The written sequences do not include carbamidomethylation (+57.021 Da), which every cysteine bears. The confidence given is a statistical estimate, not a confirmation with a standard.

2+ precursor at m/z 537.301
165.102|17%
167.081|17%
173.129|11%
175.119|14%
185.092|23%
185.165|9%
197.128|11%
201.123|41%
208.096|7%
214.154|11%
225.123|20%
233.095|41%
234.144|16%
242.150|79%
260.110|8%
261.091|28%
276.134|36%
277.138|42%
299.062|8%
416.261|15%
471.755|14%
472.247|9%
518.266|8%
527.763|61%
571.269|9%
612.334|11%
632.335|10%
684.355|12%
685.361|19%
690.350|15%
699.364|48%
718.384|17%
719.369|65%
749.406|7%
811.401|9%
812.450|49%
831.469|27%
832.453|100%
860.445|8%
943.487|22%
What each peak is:
m/z 175.119: y(1)
m/z 416.261: y(3)
m/z 632.335: y(5)
m/z 719.369: y(6)
m/z 832.453: y(7)
m/z 242.150: b(2)
m/z 943.487: y(8)-NH3
m/z 471.755: y(8)-H2O++
m/z 472.247: y(8)-NH3++
m/z 225.123: b(2)-NH3
m/z 214.154: a(2)
Candidates:
1. LQISTN(deam)LQR (95%)
Matched intensity: 37%
Cleavages seen: 5 of 8
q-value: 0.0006
From protein: DNA repair protein RAD50 (RAD50, Q92878)
Location: 875-883
Protein's organism: Homo sapiens
Order not fixed by the main ion series: L1-Q2, T5-N6, L7-Q8

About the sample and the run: Organism of origin: Homo sapiens. Sample details: material: purified recombinant MRN complex with ATM and DNA; strain: Expi293F (expression host); treatment: BS3 crosslinking with 80 bp dsDNA, ATP and ATM; extract: in-gel trypsin digest. For digestion, trypsin was used. Mass spectrometer: Orbitrap Exploris 480. Fragment m/z values are singly charged equivalents where a charge could be assigned, and as recorded otherwise.